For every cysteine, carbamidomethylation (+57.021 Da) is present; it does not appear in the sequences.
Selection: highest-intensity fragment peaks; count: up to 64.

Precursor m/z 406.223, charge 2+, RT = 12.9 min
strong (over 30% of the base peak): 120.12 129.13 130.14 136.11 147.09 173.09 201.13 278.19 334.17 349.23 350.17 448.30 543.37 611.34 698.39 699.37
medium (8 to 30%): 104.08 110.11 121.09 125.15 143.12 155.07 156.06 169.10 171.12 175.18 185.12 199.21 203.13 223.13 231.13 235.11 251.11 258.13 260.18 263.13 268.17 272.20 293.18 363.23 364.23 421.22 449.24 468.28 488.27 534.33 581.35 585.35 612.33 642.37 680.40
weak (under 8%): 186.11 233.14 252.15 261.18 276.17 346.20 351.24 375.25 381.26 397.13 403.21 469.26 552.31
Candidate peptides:
1. LSYVAMK (99%)
Modified residues: none
Chemical formula: C37H62N8O10S
Calculated mass: 810.4310 Da
Matched intensity: 48%
Protein match: Radical SAM domain protein (Nmar_0336, A9A448)
Protein positions: 122-128
Measured neutral mass: 810.431 Da
Order not fixed by the main ion series: none
Fragment assignments: 698.39 y6; 349.23 y3; 147.09 y1; 611.34 y5; 129.13 y1-H2O; 173.09 a2; 136.11 imm Y; 278.19 y2; 448.30 y4; 699.37 y6 isotope; 201.13 b2; 612.33 y5 isotope; 260.18 y2-H2O; 364.23 b3; 104.08 imm M; 449.24 y4 isotope; 534.33 b5; 680.40 y6-H2O; 346.20 b3-H2O

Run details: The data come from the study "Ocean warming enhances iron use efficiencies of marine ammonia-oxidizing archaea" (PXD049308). Organism of origin: Nitrosopumilus maritimus SCM1. The sample: strain: SCM1; material: whole cells; medium: trace metal clean medium with 1 mM ammonia. Peptides were produced with trypsin as the protease. Instrument used: Orbitrap Fusion. Expect fragment mass errors of up to 0.5 m/z.